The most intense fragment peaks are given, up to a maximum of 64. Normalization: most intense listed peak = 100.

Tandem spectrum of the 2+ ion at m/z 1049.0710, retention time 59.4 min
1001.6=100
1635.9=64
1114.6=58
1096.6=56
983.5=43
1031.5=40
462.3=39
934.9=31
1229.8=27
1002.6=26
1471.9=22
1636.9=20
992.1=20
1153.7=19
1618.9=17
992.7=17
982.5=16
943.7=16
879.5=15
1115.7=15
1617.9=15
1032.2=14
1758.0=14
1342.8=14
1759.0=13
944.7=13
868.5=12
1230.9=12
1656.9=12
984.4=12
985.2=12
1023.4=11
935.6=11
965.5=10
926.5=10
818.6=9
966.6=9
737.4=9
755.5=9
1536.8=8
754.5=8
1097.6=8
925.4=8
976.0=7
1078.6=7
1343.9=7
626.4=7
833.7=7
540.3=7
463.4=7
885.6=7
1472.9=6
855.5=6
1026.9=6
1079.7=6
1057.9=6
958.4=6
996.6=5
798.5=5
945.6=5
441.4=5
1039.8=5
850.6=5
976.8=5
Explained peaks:
462.3	y4
833.7	y7
1001.6	y9
1114.6	y10
1229.8	y11
1342.8	y12
1471.9	y13
1656.9	y15
1758.0	y16
879.5	y16++
943.7	y17++
992.1	y18++
441.4	b4
626.4	b6
755.5	b7
868.5	b8
983.5	b9
1096.6	b10
1536.8	b14
1635.9	b15
818.6	b15++
976.0	b18++
737.4	b7-H2O
850.6	b8-H2O
965.5	b9-H2O
1078.6	b10-H2O
1617.9	b15-H2O
1618.9	b15-NH3
463.4	y4 iso1
984.4	b9 iso1
1002.6	y9 iso1
1115.7	y10 iso1
1230.9	y11 iso1
1343.9	y12 iso1
1472.9	y13 iso1
1636.9	b15 iso1
1759.0	y16 iso1
Call: NPQTGKEIDIPASK[+57.0215]VPAFK - 0.70; alternatively another sequence or form - 0.30
Neutral mass: 2096.127 Da

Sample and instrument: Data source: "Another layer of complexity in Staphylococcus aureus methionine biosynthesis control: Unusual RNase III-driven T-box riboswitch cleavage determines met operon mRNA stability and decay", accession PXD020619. Taxonomy: Staphylococcus aureus subsp. aureus str. Newman. Sample conditions: strain: Newman; material: cells; medium: chemically defined medium without methionine; treatment: methionine addition after methionine deprivation; dose: 10 mM methionine; time: 240 min after methionine addition; method: Orbitrap Elite, label-free. The proteins underwent trypsin digestion. Ion dissociation was performed by CID. MS2 resolution: low (0.5 m/z tolerance).